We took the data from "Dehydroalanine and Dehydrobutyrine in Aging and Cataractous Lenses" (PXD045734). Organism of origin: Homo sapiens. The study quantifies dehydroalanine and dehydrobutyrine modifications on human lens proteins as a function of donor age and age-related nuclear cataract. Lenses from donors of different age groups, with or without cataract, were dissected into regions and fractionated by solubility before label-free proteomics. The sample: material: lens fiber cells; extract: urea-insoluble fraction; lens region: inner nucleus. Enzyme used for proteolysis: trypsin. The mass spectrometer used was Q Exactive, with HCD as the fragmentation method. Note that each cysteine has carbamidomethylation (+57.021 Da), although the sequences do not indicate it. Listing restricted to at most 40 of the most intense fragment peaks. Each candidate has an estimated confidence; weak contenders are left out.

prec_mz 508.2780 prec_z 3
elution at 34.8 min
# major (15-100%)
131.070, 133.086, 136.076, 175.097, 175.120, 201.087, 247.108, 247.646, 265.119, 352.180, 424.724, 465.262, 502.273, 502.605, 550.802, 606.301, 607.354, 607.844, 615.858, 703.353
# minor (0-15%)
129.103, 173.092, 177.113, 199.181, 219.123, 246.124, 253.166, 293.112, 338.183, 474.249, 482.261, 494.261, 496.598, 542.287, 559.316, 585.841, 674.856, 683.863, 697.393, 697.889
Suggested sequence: Q[+0.9840]YLLRPQEYRR [confident]
Modified residues: deamidation on Q1
Theoretical neutral mass: 1521.8052 Da
Share of listed intensity explained: 63%
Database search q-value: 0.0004
Taxon: Homo sapiens
What each peak is:
| m/z | ion |
|---|---|
| 175.120 | y1 |
| 247.646 | y3^2 |
| 424.724 | y6^2 |
| 559.316 | y8^2 |
| 615.858 | y9^2 |
| 697.393 | y10^2 |
| 465.262 | y10^3 |
| 293.112 | b2 |
| 674.856 | b10^2 |
| 606.301 | y4-NH3 |
| 494.261 | y7-NH3^2 |
| 550.802 | y8-NH3^2 |
| 265.119 | a2 |
| 502.273 | p-H2O^3 |
| 502.605 | p-NH3^3 |
| 136.076 | immonium Y |
| 697.889 | y10^2 M+1 |